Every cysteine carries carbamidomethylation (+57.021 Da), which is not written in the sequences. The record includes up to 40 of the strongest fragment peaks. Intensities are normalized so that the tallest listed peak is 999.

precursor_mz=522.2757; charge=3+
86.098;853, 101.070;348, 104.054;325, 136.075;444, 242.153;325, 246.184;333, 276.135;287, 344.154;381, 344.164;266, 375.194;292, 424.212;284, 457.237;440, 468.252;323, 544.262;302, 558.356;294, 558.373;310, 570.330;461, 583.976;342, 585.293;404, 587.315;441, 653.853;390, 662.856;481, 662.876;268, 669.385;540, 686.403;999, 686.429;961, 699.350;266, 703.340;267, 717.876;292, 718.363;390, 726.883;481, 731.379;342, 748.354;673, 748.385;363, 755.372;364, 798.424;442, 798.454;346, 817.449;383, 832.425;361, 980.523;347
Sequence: TNQLQYMQNVVVK (99%)
Precursor mass error: -1.7 ppm; Bonds covered: 7 of 12; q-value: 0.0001; Precursor neutral mass: 1563.805 Da
Fragment assignments:
86.098 → imm. L/I
101.070 → imm. Q
104.054 → imm. M
136.075 → imm. Y
246.184 → y2
344.154 → b3
457.237 → b4
558.356 → y5
585.293 → b5
669.385 → y6-17
686.429 → y6
748.354 → b6
817.449 → y7
980.523 → y8

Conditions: In terms of species, the sample is from Homo sapiens. Tryptic peptides from 4 µg cell lysate, injected onto 2 m monolithic silica C18 capillary column (100 µm i.d.), 8 h gradient at 500 nL/min, TripleTOF 5600. Conditions of this sample: material: induced pluripotent stem cells; strain: 32R1-P32. For digestion, trypsin was used. Source instrument: TripleTOF 5600.